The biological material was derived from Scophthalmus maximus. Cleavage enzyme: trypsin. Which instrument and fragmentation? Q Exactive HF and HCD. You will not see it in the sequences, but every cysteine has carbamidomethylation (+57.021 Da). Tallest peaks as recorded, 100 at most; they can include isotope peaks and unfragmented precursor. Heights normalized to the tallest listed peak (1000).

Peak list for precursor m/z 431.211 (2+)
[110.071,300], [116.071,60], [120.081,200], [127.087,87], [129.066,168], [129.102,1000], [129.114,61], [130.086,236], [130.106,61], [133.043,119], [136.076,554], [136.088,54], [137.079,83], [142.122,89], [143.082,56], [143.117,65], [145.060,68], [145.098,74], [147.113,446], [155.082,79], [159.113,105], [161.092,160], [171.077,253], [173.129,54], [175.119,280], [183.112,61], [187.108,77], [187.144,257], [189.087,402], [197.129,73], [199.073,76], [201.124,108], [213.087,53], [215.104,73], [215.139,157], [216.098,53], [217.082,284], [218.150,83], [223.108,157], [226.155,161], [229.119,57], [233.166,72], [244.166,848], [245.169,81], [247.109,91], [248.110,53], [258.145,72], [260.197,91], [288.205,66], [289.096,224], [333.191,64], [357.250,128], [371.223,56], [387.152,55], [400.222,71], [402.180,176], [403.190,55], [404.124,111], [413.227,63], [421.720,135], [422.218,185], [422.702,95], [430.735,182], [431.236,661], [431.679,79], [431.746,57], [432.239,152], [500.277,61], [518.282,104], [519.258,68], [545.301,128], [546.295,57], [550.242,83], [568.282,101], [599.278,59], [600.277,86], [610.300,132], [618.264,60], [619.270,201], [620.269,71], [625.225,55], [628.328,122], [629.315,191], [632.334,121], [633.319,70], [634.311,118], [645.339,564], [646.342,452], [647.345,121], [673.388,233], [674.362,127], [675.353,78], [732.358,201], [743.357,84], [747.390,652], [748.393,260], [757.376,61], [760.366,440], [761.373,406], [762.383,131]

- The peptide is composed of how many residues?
  Peptide length = 7 residues.

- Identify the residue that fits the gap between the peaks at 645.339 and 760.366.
  The residue mass of aspartate (D) is 115.027, which matches the gap of 115.027.

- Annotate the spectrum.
  y1+ +K (147.113), y2+ +P (244.166), y3+ +L (357.250), y5+ +CQ (645.339), y6+ +D (760.366), b2+ +TD (217.082), y1-H2O+ (129.102), y1-NH3+ (130.086), y2-H2O+ (226.155), b2-H2O+ (199.073), a2+ (189.087), precursor-NH3++ (422.702), internal CQL (402.180), internal DCQ (404.124), imm(C(cam)) (133.043), y1-H2O+ iso1 (130.106), y2+ iso1 (245.169), y5+ iso1 (646.342), y5+ iso2 (647.345), y6+ iso1 (761.373), y6+ iso2 (762.383)

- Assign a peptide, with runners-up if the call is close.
  TDCQLPK (99%)

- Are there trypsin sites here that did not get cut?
  Zero missed sites.

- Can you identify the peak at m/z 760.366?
  Peak at m/z 760.366, assigned y6+: the last 6 residues (DCQLPK), charge 1+.

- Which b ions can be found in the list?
  b2.

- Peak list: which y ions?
  y1, y2, y3, y5 and y6.